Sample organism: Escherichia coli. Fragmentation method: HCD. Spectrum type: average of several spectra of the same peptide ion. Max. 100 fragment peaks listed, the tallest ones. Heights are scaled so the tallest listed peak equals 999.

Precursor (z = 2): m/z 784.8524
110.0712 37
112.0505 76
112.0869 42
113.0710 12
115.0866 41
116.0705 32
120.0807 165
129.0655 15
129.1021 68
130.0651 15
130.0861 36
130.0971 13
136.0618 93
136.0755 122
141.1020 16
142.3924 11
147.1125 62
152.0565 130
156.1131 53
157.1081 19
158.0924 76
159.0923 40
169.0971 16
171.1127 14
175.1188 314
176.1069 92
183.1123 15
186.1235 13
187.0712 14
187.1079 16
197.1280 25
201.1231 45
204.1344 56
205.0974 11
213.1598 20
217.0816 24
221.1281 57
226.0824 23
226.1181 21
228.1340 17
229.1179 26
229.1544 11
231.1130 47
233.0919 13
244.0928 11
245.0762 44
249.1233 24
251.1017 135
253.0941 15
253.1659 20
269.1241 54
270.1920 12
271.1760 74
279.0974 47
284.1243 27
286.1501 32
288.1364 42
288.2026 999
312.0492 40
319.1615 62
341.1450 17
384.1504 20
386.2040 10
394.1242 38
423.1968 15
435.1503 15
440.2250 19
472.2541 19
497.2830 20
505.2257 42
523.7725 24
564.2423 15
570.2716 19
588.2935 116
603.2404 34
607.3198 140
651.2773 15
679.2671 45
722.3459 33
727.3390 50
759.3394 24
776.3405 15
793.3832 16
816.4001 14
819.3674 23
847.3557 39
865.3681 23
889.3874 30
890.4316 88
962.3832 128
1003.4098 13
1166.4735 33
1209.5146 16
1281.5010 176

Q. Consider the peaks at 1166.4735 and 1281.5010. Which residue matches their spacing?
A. Delta = 115.0275; match: aspartate (D) (residue mass 115.0269).

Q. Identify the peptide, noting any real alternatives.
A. DYDERPAN(+0.98)GFDIR [0.99]

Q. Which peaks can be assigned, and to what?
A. 112.0869 is R-NH3 immonium, 120.0807 is F immonium, 136.0755 is Y immonium, 141.1020 is internal PA-CO, 157.1081 is y1-H2O, 158.0924 is y1-NH3, 169.0971 is internal PA, 175.1188 is y1, 187.0712 is internal AN(+0.98), 201.1231 is internal DI-CO, 205.0974 is internal GF, 217.0816 is internal DE-CO, 229.1179 is internal DI, 244.0928 is internal AN(+0.98)G, 245.0762 is internal DE, 251.1017 is a2, 270.1920 is y2-H2O, 271.1760 is y2-NH3, 279.0974 is b2, 284.1243 is internal PAN(+0.98), 286.1501 is internal ER, 288.2026 is y2, 341.1450 is internal PAN(+0.98)G, 386.2040 is y3-NH3, 394.1242 is b3, 435.1503 is internal N(+0.98)GFD, 440.2250 is internal RPAN(+0.98), 523.7725 is y9++, 564.2423 is internal YDER, 588.2935 is y10++, 603.2404 is internal PAN(+0.98)GFD, 607.3198 is y5, 651.2773 is a5, 679.2671 is b5, 722.3459 is y6, 727.3390 is y12++, 793.3832 is y7, 819.3674 is a7, 847.3557 is b7, 890.4316 is y8, 962.3832 is b8, 1166.4735 is b10, 1281.5010 is b11

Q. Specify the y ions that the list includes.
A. y1, y2, y5, y6, y7, y8, y9, y10 and y12.

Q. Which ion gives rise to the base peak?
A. m/z 288.2026 is labelled y2, which refers to the last 2 residues (IR), charge 1+.